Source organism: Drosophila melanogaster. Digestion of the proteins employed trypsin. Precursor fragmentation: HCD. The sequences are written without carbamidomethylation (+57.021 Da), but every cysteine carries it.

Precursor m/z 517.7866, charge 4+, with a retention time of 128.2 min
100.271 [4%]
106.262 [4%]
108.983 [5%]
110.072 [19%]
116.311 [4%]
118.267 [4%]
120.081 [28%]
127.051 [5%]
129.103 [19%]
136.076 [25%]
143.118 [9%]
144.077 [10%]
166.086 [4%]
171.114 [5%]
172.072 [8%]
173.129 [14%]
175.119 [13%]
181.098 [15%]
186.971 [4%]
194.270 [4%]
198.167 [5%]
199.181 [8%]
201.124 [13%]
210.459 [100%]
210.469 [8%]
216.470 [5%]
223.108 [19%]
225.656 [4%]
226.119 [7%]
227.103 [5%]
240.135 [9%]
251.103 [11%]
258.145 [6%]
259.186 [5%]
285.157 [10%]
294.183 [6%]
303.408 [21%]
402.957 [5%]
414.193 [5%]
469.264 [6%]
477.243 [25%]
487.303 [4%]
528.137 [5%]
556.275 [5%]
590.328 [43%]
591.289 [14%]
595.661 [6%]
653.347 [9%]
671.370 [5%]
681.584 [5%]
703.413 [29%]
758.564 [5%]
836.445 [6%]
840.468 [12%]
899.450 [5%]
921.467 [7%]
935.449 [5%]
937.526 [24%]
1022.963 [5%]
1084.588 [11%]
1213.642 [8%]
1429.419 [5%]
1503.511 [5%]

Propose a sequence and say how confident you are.
NGLLSLEKEFPHILNSTR
Reliability: almost certain
Other candidates: none

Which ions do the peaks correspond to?
175.119 y1, 477.243 y4, 590.328 y5, 703.413 y6, 840.468 y7, 937.526 y8, 469.264 y8++, 1084.588 y9, 1213.642 y10, 671.370 y11++, 172.072 b2, 285.157 b3, 144.077 a2, 110.072 imm H, 120.081 imm F